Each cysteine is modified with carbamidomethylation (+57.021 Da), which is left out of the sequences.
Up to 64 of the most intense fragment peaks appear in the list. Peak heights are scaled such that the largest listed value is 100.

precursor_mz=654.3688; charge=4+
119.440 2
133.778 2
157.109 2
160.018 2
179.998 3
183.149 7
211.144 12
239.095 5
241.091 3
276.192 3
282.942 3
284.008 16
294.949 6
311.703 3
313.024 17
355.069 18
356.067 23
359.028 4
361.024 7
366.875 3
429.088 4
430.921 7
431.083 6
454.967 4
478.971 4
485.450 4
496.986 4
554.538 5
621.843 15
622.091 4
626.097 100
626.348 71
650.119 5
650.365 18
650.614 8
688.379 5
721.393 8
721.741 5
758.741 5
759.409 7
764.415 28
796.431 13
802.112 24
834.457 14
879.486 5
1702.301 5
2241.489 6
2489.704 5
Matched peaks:
430.921	y_10+++
688.379	y_17+++
764.415	y_19+++ +EV
802.112	y_20+++ +L
834.457	y_21+++ +P
626.097	y_21++++
211.144	b_2 +LP
157.109	y_1-H2O
183.149	a_2
626.348	y_21++++ 13C
Best match: LPLEVTTRPSTEEPVRRPQRPR, probability 90%
PTMs: none
Molecular formula: C112H192N38O34
Share of listed intensity explained: 51%
Cleavages seen: 5 of 21
Protein match: ATPase MORC2 (MORC2, Q9Y6X9)
Position in protein: 593-614
Precursor neutral mass: 2613.446 Da
Order not shown by the fragments: E4-V5, T6-E12, E13-R22

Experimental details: The sample was prepared from Homo sapiens. Proteolysis: trypsin. Peptides were fragmented with HCD.